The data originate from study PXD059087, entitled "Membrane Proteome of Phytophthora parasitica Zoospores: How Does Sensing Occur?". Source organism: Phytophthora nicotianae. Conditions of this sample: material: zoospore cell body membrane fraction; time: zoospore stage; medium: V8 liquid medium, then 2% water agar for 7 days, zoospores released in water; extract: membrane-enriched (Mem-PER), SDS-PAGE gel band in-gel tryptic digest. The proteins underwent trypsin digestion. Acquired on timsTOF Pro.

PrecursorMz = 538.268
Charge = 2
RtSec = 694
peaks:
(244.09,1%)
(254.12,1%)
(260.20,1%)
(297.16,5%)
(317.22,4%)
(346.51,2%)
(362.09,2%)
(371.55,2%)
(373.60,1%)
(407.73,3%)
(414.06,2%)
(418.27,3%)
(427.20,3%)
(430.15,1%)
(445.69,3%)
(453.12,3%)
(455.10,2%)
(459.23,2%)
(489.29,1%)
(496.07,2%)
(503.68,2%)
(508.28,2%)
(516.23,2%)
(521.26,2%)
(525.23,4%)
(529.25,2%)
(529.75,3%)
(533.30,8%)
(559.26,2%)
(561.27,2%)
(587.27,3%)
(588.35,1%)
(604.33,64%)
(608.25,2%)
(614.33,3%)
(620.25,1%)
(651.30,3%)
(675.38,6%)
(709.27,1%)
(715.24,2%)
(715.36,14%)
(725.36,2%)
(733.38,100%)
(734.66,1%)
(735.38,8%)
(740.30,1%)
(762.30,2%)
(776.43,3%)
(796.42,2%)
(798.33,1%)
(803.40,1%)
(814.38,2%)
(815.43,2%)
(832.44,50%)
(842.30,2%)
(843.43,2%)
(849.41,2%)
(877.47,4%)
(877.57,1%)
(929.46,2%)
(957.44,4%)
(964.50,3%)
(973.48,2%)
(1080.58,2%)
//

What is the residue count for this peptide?
Residues: 10.

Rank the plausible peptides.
{"ENVEADTGLK": "very high"}

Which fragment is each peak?
260.20 [y(2)+], 317.22 [y(3)+], 418.27 [y(4)+], 533.30 [y(5)+], 604.33 [y(6)+], 733.38 [y(7)+], 832.44 [y(8)+], 715.36 [y(7)-H2O+], 815.43 [y(8)-NH3+], 407.73 [y(8)-H2O++], 929.46 [y(9)-NH3+], 525.23 [b(5)-H2O+], 798.33 [b(8)-H2O+], 529.75 [parent-NH3++]

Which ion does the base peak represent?
Ion: y(7)+. m/z: 733.38. Corresponds to the last 7 residues (EADTGLK), charge 1+.

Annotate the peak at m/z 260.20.
The peak at m/z 260.20 is the ion y(2)+, which here means the last 2 residues (LK), charge 1+.

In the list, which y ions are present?
y2, y3, y4, y5, y6, y7 and y8.

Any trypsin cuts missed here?
Zero missed sites.